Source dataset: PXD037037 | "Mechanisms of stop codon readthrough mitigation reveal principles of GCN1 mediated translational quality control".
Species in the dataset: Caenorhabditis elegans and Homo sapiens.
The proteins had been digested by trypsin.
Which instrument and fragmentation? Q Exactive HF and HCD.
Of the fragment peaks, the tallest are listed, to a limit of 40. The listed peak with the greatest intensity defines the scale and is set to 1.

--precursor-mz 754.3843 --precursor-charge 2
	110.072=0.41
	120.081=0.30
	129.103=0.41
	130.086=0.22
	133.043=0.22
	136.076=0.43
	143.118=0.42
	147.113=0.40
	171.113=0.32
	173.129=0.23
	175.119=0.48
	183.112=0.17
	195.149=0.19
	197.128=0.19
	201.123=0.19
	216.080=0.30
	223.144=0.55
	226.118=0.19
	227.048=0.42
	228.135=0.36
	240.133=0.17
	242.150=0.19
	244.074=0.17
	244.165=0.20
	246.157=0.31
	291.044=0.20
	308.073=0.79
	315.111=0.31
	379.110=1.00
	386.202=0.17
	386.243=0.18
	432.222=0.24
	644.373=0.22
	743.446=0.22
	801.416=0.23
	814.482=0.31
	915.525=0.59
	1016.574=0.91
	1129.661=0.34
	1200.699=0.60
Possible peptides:
  C(+57.02)M(+15.99)ALTTAVLVGEAR 0.99
Mods: carbamidomethylation on C1 and oxidation on M2
Elemental formula: C62H110N18O21S2
Error: +0.4 ppm
Explained intensity: 54%
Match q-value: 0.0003
Protein: Probable methylmalonate-semialdehyde/malonate-semialdehyde dehydrogenase [acylating], mitochondrial (alh-8, P52713)
Observed mass: 1506.754 Da
Residues whose order the peaks leave open: C1-M2, L9-V10, G11-E12
Annotated peaks: [(133.043, "a1"), (143.118, "internal-AV-CO"), (171.113, "internal-AV"), (175.119, "y1"), (244.074, "b2-CH4SO"), (246.157, "y2"), (308.073, "b2"), (315.111, "b3-CH4SO"), (379.110, "b3"), (432.222, "y4"), (644.373, "y6"), (743.446, "y7"), (814.482, "y8"), (915.525, "y9"), (1016.574, "y10"), (1129.661, "y11"), (1200.699, "y12")]